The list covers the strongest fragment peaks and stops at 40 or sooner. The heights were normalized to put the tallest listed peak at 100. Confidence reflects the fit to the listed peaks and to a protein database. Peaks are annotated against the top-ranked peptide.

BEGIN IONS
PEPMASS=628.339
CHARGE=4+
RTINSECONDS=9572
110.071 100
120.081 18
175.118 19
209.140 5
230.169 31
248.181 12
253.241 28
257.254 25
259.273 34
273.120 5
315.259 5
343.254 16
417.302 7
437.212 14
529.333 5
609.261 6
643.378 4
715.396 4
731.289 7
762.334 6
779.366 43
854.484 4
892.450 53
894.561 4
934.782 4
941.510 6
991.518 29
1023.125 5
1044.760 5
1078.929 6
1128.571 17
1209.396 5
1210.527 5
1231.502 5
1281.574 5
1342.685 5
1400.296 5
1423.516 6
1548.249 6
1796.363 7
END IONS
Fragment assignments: 175.12: y1 +R; 437.21: y3 +FD; 609.26: y5 +GD; 779.37: y7 +GI; 892.45: y8 +I; 991.52: y9 +V; 1128.57: y10 +H; 343.25: b1 +(tmt)-I; 529.33: b2 +W; 941.51: b6; 273.12: y2-NH3; 762.33: y7-NH3; 315.26: a1; 110.07: H immonium; 120.08: F immonium; 230.17: cleaved tag
Peptide: (tmt)-IWHSTSLNTLHVIGIGDFDR
Assignment confidence: confident, 99%
PTMs: a TMT 6/10/11-plex tag on the N-terminus | Monoisotopic mass: 2509.3280 Da | Share of listed intensity explained: 65% | Bonds covered: 10 of 19 | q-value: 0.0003 | Protein's organism: Mytilus galloprovincialis

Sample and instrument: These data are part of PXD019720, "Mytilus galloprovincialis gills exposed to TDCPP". The biological source of the sample is Mytilus galloprovincialis. The sample: run type: fraction series; material: gills; mixed conditions: control, solvent control (acetone) and TDCPP 10 µg/L at 7 and 28 days; extract: high pH reversed-phase peptide fraction; fraction: fraction 8. Proteins were cut into peptides with trypsin. Analysis was carried out on LTQ Orbitrap Elite.